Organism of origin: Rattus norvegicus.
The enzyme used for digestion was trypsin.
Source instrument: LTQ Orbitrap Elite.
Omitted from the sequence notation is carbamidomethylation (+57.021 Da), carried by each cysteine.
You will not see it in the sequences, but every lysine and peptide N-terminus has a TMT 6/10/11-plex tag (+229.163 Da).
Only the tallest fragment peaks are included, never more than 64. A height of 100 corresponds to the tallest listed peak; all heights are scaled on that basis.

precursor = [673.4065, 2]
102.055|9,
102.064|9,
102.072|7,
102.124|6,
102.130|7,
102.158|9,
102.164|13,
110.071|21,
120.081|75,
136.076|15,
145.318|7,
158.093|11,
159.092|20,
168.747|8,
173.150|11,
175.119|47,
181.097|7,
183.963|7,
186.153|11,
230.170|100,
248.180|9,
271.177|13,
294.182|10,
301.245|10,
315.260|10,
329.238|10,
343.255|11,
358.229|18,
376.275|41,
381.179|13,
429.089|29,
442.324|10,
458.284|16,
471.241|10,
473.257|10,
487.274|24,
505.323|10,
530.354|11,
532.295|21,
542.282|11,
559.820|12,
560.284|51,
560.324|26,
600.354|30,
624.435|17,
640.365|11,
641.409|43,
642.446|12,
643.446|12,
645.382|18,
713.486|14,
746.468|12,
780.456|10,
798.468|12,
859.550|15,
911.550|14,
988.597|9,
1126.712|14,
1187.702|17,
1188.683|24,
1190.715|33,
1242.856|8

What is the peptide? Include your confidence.
  QELPTLFLR: 0.99

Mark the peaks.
[(102.055, "immonium E"), (120.081, "immonium F"), (158.093, "y1-NH3"), (175.119, "y1"), (271.177, "y2-NH3"), (358.229, "b1"), (487.274, "b2"), (530.354, "y4-H2O"), (600.354, "b3"), (746.468, "y6"), (780.456, "b5-H2O"), (798.468, "b5"), (859.550, "y7"), (911.550, "b6"), (988.597, "y8")]

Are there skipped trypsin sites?
No, none.

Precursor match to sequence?
Compared with the calculated m/z (673.4057), the error amounts to +1.2 ppm.

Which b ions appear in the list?
b1, b2, b3, b5 and b6.

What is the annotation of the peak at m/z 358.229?
It is b1 at m/z 358.229: the first residue (Q), charge 1+.